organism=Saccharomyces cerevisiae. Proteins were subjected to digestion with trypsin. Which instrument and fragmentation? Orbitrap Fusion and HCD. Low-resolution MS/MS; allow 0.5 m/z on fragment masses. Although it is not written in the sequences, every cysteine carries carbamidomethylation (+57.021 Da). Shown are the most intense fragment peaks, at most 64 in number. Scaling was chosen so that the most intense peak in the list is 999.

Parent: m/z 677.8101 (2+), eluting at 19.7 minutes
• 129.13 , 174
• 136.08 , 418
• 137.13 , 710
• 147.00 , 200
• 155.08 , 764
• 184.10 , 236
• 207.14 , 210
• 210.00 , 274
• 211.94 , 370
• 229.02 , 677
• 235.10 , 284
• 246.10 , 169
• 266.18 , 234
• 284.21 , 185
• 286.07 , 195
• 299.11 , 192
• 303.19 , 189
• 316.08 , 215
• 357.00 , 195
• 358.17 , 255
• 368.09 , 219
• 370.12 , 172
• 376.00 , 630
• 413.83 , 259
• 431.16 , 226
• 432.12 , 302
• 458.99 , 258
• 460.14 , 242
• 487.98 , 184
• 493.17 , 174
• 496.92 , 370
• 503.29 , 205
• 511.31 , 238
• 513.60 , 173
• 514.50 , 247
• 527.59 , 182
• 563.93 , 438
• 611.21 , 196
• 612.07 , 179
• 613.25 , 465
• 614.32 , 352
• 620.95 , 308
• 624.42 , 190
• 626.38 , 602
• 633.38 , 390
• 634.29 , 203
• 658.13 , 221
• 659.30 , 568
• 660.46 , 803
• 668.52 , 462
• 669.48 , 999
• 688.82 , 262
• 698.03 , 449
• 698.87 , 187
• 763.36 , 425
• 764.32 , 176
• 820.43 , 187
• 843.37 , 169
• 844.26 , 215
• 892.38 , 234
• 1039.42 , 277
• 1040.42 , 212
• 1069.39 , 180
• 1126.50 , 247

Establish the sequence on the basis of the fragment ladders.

The precursor ion (m/z 677.8101, charge 2+) has a neutral mass of 1353.606 Da.

Series: y; read from: C-terminus; start: water plus a proton (19.018):
y? 155.08: +136.06 = an unassigned stretch
y? 284.21: +129.13 = E
y? 511.31: +227.10 = a mass that would fit A + R, or K/Q + V, or L/I + N
y? 626.38: +115.07 = D
y? 763.36: +136.98 = H
y? 892.38: +129.02 = E
y? 1039.42: +147.04 = F
y? 1126.50: +87.08 = S
Delta mass, final y ion to intact peptide (MH+): 228.11 = a mass that would fit D + L/I, or E + V, or M + P, or N + N

The b series is read from the N-terminus and starts from a proton (1.007):
b2 229.02: +228.01 = a mass that would fit D + L/I, or E + V, or M + P, or N + N
b3 316.08: +87.06 = S
b? 844.26: +528.18 = an unassigned stretch

That gives [228.01]SFEHD[227.10]E[136.06]; these steps do not settle the rest.

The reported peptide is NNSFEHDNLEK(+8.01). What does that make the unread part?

228.01 Da is NN, whose residues add up to 228.086.
227.10 Da is NL, whose residues add up to 227.127.
136.06 Da is K(+8.01), whose residues add up to 136.109.
Total: 1353.604 Da calculated, 1353.606 Da from the precursor.

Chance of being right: 0.99
Peaks accounted for: 137.13 -> y1-H2O; 155.08 -> y1; 211.94 -> b2-NH3; 229.02 -> b2; 284.21 -> y2; 299.11 -> b3-NH3; 316.08 -> b3; 511.31 -> y4; 563.93 -> y9 2+; 620.95 -> y10 2+; 626.38 -> y5; 668.52 -> p-H2O 2+; 763.36 -> y6; 764.32 -> y6 M+1; 844.26 -> b7; 892.38 -> y7; 1039.42 -> y8; 1040.42 -> y8 M+1; 1126.50 -> y9